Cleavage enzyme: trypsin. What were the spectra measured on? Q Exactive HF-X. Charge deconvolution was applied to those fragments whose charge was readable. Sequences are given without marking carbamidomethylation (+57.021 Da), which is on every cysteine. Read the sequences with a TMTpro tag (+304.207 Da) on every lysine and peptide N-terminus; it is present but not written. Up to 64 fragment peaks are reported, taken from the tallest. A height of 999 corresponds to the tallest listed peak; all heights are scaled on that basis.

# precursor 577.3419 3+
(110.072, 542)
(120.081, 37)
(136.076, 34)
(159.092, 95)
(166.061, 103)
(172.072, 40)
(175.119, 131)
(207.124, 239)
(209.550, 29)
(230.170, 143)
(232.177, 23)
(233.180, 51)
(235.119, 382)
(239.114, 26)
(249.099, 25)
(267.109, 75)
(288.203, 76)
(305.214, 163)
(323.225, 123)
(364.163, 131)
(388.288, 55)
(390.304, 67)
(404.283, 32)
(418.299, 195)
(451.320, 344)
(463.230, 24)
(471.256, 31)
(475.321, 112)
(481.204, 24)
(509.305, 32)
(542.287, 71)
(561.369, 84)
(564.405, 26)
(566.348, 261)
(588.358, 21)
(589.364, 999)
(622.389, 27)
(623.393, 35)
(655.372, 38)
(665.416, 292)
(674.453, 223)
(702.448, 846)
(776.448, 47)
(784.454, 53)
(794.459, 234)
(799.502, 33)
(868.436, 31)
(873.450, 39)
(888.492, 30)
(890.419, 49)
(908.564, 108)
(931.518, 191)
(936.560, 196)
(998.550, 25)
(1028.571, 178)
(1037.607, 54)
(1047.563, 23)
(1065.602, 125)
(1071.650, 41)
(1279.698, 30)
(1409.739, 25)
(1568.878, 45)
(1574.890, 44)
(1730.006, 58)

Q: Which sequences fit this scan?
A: IGNLPHEVDK
Estimated confidence: very high
Alternatives: none

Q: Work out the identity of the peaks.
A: 110.07 [imm H]; 172.07 [int GN]; 207.12 [int PH-CO]; 235.12 [int PH]; 239.11 [int HE-CO]; 249.10 [int HE-H2O]; 267.11 [int HE]; 305.21 [whole tag]; 364.16 [int PHE]; 390.30 [a1+]; 418.30 [b1+]; 451.32 [y1+]; 463.23 [int PHEV]; 475.32 [b2+]; 481.20 [int HEVD]; 561.37 [a3+]; 566.35 [y2+]; 589.36 [b3+]; 665.42 [y3+]; 674.45 [a4+]; 702.45 [b4+]; 776.45 [y4-H2O+]; 794.46 [y4+]; 799.50 [b5+]; 908.56 [a6+]; 931.52 [y5+]; 936.56 [b6+]; 1028.57 [y6+]; 1037.61 [a7+]; 1065.60 [b7+]; 1279.70 [b9+]; 1730.01 [prec+]

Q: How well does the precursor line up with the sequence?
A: The computed m/z is 577.3413; the error is therefore +1.1 ppm.

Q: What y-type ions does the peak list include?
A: y1, y2, y3, y4, y5 and y6.